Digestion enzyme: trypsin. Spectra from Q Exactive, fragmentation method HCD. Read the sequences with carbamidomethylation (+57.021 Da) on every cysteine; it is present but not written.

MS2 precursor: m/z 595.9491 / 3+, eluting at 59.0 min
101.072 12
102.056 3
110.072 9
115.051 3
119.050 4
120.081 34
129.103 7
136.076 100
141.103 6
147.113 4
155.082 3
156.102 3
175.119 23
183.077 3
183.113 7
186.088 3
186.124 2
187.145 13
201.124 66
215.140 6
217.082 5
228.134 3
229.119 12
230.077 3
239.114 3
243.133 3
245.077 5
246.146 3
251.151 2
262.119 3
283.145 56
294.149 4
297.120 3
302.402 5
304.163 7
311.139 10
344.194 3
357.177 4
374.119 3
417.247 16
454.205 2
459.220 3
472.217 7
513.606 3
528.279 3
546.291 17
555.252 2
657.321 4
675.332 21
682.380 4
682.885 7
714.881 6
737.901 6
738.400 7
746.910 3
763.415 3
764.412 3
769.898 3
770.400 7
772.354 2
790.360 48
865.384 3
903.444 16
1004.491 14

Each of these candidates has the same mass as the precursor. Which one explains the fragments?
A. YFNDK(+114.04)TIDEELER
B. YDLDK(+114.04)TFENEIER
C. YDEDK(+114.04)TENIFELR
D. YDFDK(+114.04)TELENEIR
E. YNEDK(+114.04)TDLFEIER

A

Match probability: 99%
Identified fragments: imm(E) at 102.056, imm(F) at 120.081, imm(Y) at 136.076, y1 at 175.119, internal TI-CO at 187.145, internal ID-CO at 201.124, internal TI at 215.140, internal DE-CO at 217.082, internal ID at 229.119, internal ND at 230.077, internal EL at 243.133, internal DE at 245.077, internal FN at 262.119, a2 at 283.145, y2 at 304.163, b2 at 311.139, internal K(+114.04)T at 344.194, internal DEE at 374.119, y3 at 417.247, internal DK(+114.04)T at 459.220, internal NDK(+114.04) at 472.217, y4-H2O at 528.279, y4 at 546.291, y5-H2O at 657.321, y5 at 675.332, y6-H2O at 772.354, y6 at 790.360, b6-H2O at 865.384, y7 at 903.444, y8 at 1004.491